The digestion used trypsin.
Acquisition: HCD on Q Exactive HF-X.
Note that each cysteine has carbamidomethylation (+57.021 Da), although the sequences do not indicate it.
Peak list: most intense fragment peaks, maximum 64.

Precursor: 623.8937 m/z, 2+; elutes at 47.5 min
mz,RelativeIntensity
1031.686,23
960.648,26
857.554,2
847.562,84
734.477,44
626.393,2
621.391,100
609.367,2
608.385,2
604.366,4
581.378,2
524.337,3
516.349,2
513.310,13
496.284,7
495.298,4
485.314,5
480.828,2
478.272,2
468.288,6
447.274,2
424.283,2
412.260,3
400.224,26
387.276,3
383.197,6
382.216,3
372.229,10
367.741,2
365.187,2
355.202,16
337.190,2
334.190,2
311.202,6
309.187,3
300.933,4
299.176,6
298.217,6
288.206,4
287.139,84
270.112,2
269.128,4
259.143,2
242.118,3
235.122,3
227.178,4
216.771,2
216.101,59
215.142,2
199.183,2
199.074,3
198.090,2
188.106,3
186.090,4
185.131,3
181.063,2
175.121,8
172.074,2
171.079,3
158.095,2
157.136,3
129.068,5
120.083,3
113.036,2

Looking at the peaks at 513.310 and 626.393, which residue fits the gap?
Observed 113.083, residue mass 113.084, matched to leucine or isoleucine (L/I).

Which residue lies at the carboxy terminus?
Residue: arginine (R).

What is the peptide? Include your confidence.
TNAILLPHVIR
Certainty: 99%

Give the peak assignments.
157.136 is internal AI-CO, 158.095 is y(1)-NH3, 175.121 is y(1), 185.131 is internal AI, 186.090 is internal NA, 188.106 is a(2), 198.090 is b(2)-H2O, 199.074 is b(2)-NH3, 199.183 is internal IL-CO, 216.101 is b(2), 227.178 is internal IL, 235.122 is internal PH, 259.143 is a(3), 269.128 is b(3)-H2O, 270.112 is b(3)-NH3, 287.139 is b(3), 288.206 is y(2), 298.217 is internal AIL, 299.176 is internal NAI, 311.202 is y(5)^2, 334.190 is internal PHV, 367.741 is y(6)^2, 372.229 is a(4), 382.216 is b(4)-H2O, 383.197 is b(4)-NH3, 387.276 is y(3), 400.224 is b(4), 412.260 is internal NAIL, 424.283 is y(7)^2, 447.274 is internal LPHV, 480.828 is y(8)^2, 485.314 is a(5), 495.298 is b(5)-H2O, 496.284 is b(5)-NH3, 513.310 is b(5), 516.349 is y(9)^2, 524.337 is y(4), 604.366 is y(5)-NH3, 608.385 is b(6)-H2O, 609.367 is b(6)-NH3, 621.391 is y(5), 626.393 is b(6), 734.477 is y(6), 847.562 is y(7), 960.648 is y(8), 1031.686 is y(9)

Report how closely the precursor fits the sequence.
Theoretical m/z 623.8851; mass error +13.7 ppm.

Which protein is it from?
Aldehyde-alcohol dehydrogenase (adhE, A0AAW9JXB7, Carnobacterium maltaromaticum), residues 747 to 757.

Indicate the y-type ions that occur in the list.
y1, y2, y3, y4, y5, y6, y7, y8 and y9.

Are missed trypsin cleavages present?
No missed cleavages.